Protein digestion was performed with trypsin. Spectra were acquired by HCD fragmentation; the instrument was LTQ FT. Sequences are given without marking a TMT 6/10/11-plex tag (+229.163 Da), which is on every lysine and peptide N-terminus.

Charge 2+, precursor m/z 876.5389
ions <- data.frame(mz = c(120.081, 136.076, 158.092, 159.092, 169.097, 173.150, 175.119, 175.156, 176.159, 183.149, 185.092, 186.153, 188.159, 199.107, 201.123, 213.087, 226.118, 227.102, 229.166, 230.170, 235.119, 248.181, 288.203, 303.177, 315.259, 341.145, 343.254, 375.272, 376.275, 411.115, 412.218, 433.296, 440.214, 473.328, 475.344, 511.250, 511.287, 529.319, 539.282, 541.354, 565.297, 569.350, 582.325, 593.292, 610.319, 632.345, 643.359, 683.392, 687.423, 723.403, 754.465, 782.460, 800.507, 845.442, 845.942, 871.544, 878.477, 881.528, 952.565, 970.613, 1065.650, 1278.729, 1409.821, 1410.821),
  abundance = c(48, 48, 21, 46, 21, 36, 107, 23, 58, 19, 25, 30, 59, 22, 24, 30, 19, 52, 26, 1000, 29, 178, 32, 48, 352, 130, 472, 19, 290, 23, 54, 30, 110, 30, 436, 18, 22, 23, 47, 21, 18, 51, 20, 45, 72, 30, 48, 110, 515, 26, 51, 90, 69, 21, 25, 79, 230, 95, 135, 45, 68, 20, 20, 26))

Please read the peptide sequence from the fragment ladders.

Since the precursor at m/z 876.5389 has charge 2+, its neutral mass is 1751.063 Da.

y ladder, read from the C-terminal end, beginning with water plus a proton (19.018):
y1 376.275: +357.257 = K(+229.16)
y2 475.344: +99.069 = V
y4 687.423: +212.079 = perhaps D + P (order unknown)
y5 800.507: +113.084 = L/I
y6 871.544: +71.037 = A
y7 970.613: +99.069 = V
y(n) 1409.821: +439.208 = a stretch of undetermined residues
Delta mass, final y ion to intact peptide (MH+): 342.25 = L/I with the terminal +229.16

From a start of one proton (1.007), the b ions read from the N-terminal end:
b1 343.254: +342.247 = L/I with the terminal +229.16
b3 569.350: +226.096 = perhaps E + P (order unknown)
b4 683.392: +114.042 = N
b5 782.460: +99.068 = V
b6 881.528: +99.068 = V
b7 952.565: +71.037 = A
b8 1065.650: +113.085 = L/I

Partial sequence: L[gap 226.096]NVVAL[gap 212.079]VK. I and L are not distinguished.

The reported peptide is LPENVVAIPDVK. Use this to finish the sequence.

226.096 Da is PE, whose residues add up to 226.095.
212.079 Da is PD, whose residues add up to 212.080.
Its calculated mass is 1751.060 Da, and the precursor gives 1751.063.

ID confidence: 99%
Assigned peaks:
mz,ion
185.092,internal PD-CO
199.107,internal PE-CO
213.087,internal PD
227.102,internal PE
230.170,tag ion
315.259,a1
341.145,internal PEN
343.254,b1
376.275,y1
440.214,internal PENV
475.344,y2
539.282,internal PENVV
541.354,a3
569.350,b3
610.319,internal PENVVA
683.392,b4
687.423,y4
754.465,a5
782.460,b5
800.507,y5
871.544,y6
881.528,b6
952.565,b7
970.613,y7
1065.650,b8
1409.821,y11
1410.821,y11 13C